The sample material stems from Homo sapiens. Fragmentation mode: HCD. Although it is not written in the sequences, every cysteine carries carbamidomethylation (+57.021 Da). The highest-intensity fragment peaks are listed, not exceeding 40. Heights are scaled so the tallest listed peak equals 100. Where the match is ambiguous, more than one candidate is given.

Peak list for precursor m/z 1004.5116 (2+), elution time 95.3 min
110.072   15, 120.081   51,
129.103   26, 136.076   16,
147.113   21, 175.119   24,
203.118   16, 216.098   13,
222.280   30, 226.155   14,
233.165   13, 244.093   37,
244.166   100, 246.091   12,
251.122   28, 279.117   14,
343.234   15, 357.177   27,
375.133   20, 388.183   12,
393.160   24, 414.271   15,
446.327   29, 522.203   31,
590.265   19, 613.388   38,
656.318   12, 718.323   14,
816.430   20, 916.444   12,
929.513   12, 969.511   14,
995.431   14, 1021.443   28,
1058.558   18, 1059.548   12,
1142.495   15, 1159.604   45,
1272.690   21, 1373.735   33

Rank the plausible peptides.
- FMNELTLTELDMGVAVPK 99%

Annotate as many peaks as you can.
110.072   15 n/a, 120.081   51 imm. F,
129.103   26 y1-H2O, 136.076   16 n/a,
147.113   21 y1, 175.119   24 n/a,
203.118   16 n/a, 216.098   13 int. NE-CO,
222.280   30 n/a, 226.155   14 y2-H2O,
233.165   13 n/a, 244.093   37 int. NE,
244.166   100 y2, 246.091   12 int. MN,
251.122   28 a2, 279.117   14 b2,
343.234   15 y3, 357.177   27 int. NEL,
375.133   20 int. MNE, 388.183   12 n/a,
393.160   24 b3, 414.271   15 y4,
446.327   29 n/a, 522.203   31 b4,
590.265   19 n/a, 613.388   38 n/a,
656.318   12 n/a, 718.323   14 b6-H2O,
816.430   20 y8, 916.444   12 n/a,
929.513   12 y9, 969.511   14 n/a,
995.431   14 n/a, 1021.443   28 n/a,
1058.558   18 y10, 1059.548   12 n/a,
1142.495   15 n/a, 1159.604   45 y11,
1272.690   21 y12, 1373.735   33 y13

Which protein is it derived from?
Testis-expressed protein 2 (TEX2, Q8IWB9), residues 861 to 878.